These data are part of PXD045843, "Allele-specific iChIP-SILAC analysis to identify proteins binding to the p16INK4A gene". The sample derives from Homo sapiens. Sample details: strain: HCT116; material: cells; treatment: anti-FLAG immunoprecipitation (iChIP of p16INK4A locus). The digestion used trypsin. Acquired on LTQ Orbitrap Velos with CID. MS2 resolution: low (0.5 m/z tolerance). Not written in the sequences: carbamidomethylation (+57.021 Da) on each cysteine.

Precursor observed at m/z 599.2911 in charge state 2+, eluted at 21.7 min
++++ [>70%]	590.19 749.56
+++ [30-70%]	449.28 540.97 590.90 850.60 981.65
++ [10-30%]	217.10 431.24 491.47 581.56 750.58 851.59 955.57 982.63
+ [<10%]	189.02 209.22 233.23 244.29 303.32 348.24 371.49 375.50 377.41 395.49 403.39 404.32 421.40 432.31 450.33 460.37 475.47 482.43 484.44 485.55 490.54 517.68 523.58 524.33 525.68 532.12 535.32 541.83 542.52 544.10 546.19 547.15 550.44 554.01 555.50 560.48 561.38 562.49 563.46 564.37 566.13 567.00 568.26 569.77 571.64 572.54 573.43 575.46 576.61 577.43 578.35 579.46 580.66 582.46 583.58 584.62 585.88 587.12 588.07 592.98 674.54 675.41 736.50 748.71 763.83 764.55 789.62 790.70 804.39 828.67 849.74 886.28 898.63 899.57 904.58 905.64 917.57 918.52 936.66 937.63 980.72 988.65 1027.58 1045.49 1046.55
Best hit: SEMTPEELQK(+6.02) - 99%
Calculated monoisotopic mass: 1196.5690 Da
Precursor mass error: -1.2 ppm
Backbone bonds with an ion: 5 of 9
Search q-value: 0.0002
Organism: Homo sapiens
Matched peaks:
- y6, 749.56
- y7 +T, 850.60
- y8 +M, 981.65
- y8++, 491.47
- b2 +SE, 217.10
- b3 +M, 348.24
- b4 +T, 449.28
- b7 +PEE, 804.39
- b9 +LQ, 1045.49
- y3-NH3, 377.41
- b4-H2O, 431.24
- precursor-H2O++, 590.19
- b4-H2O 13C, 432.31
- b4 13C, 450.33
- y6 13C, 750.58
- y7 13C, 851.59
- y8 13C, 982.63
- b9 13C, 1046.55